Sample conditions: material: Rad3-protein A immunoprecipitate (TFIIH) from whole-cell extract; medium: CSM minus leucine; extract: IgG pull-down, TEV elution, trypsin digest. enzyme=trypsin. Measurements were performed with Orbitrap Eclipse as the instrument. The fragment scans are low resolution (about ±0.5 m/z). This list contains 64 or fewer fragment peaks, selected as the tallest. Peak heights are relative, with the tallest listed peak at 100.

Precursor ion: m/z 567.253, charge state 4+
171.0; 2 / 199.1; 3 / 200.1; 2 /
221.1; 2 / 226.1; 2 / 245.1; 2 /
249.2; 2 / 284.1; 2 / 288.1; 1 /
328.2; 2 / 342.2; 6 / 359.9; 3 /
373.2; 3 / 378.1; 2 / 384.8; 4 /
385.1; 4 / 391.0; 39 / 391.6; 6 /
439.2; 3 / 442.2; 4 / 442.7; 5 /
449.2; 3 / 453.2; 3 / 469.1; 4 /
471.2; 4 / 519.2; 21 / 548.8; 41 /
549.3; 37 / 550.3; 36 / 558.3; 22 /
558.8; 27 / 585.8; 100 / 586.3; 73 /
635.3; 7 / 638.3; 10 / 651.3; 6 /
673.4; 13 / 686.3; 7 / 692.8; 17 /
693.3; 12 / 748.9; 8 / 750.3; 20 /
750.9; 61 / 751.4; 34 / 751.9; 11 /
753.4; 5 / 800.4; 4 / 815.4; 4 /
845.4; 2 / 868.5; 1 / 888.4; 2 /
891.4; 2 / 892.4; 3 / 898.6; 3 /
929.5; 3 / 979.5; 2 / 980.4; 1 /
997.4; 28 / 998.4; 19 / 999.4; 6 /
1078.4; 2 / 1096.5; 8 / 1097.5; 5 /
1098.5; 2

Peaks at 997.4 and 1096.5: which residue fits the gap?
For a gap of 99.1, the match is valine (V), with residue mass 99.1.

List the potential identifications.
TFEFLDEDVPDDSSNRDHK
Match probability: 0.99

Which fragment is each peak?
{"249.2": "b2", "378.1": "b3", "391.0": "y10+++", "548.8": "b9++", "585.8": "y10++", "635.3": "y11++", "638.3": "b5", "651.3": "y5-H2O", "673.4": "y17+++", "692.8": "y12++", "753.4": "b6", "997.4": "b8", "998.4": "b8 iso1", "1096.5": "b9", "1097.5": "b9 iso1"}

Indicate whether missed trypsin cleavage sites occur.
1 altogether: after R16.